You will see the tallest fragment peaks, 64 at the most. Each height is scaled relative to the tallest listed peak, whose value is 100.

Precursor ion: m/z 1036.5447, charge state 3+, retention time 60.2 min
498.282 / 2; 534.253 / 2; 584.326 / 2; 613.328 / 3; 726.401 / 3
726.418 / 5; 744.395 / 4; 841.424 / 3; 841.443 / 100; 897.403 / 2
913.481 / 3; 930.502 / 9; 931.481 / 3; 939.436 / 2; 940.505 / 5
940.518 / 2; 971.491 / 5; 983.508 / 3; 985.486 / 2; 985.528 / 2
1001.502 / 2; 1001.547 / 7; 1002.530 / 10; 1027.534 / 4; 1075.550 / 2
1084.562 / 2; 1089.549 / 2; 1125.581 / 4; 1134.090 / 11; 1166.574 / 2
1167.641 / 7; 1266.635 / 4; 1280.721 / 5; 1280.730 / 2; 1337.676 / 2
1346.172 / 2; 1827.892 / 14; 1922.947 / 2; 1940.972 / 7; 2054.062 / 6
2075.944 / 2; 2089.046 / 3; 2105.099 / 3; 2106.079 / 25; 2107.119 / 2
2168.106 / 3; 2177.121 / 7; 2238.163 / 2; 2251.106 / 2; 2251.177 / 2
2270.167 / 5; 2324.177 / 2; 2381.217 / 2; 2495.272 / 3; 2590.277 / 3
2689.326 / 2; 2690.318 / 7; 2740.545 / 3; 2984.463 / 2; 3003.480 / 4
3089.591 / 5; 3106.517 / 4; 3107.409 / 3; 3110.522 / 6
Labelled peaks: 534.253: y4 | 744.395: y6 +PL | 841.443: y7 +P | 940.505: y8 +V | 1167.641: y10 +LN | 584.326: y10++ | 1280.721: y11 +I | 1089.549: y20++ | 2495.272: y23 +LGF | 613.328: b6 | 726.418: b7 +L | 930.502: b9 +GF | 1001.547: b10 +A | 1827.892: b18 | 1940.972: b19 +I | 2054.062: b20 +L | 2168.106: b21 +N | 2089.046: y19-H2O | 913.481: b9-NH3
Best hit: AIINSNLGFAPSNN[Deamidated]GENIILNVPPLTEER
Conf.: 55%
Competing matches: AIINSNLGFAPSN[Deamidated]NGENIILNVPPLTEER (prob. 10%); AIINSNLGFAPSNNGEN[Deamidated]IILNVPPLTEER (prob. 10%); another sequence or form (prob. 25%)

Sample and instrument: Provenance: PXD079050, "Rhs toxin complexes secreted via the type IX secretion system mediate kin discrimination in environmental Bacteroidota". Biological source: Chryseobacterium nematophagum. Sample conditions: material: culture supernatant (secreted proteins); time: overnight culture; extract: TCA precipitation. The sample was digested using trypsin. The mass spectrometer used for acquisition was timsTOF HT.